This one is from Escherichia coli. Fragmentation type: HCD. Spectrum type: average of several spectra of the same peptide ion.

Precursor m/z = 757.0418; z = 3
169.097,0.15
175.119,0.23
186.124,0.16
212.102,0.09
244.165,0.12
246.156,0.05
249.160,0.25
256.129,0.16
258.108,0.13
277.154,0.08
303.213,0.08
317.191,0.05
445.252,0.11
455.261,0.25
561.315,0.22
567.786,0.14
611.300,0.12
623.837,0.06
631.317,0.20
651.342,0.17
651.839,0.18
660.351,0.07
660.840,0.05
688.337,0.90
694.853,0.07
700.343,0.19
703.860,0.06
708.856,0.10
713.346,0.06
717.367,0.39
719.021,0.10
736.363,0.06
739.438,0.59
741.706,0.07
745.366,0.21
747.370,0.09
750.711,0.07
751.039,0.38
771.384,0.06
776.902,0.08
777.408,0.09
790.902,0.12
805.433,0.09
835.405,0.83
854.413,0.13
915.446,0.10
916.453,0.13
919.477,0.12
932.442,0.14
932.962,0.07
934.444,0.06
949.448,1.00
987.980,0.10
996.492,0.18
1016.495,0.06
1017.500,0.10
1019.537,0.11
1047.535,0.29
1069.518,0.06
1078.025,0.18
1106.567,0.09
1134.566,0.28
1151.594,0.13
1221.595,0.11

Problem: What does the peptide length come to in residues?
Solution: 20 residues in total.

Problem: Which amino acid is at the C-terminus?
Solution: R (arginine).

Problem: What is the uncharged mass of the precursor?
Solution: Result 2268.104 Da; calc: (m/z − 1.00728) × 3.

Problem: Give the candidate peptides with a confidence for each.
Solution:
- IYQRPFGGQSK[+58.0055]NFGGEQAAR (confidence 99%)

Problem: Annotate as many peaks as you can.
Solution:
- 175.119: y_1+
- 246.156: y_2+
- 249.160: a_2+
- 258.108: internal EQ
- 277.154: b_2+
- 317.191: y_3+
- 445.252: y_4+
- 561.315: b_4+
- 567.786: b_10++
- 631.317: y_6+
- 651.839: b_11-H2O++
- 660.840: b_11++
- 688.337: y_7+
- 708.856: b_12-H2O++
- 751.039: precursor-H2O+++
- 805.433: b_6+
- 835.405: y_8+
- 919.477: b_8+
- 932.962: y_17++
- 949.448: y_9+
- 987.980: y_18-H2O++
- 1019.537: a_9+
- 1047.535: b_9+
- 1069.518: y_19-H2O++
- 1106.567: a_10+
- 1134.566: b_10+

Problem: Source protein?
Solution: Succinate dehydrogenase flavoprotein subunit (sdhA, P0AC41), residues 114 to 133.

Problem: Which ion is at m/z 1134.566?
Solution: For m/z 1134.566, the assignment is b_10+: the first 10 residues (IYQRPFGGQS), charge 1+.

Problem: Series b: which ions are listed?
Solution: b2, b4, b6, b8, b9, b10 and b11.

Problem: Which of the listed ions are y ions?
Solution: y1, y2, y3, y4, y6, y7, y8, y9 and y17.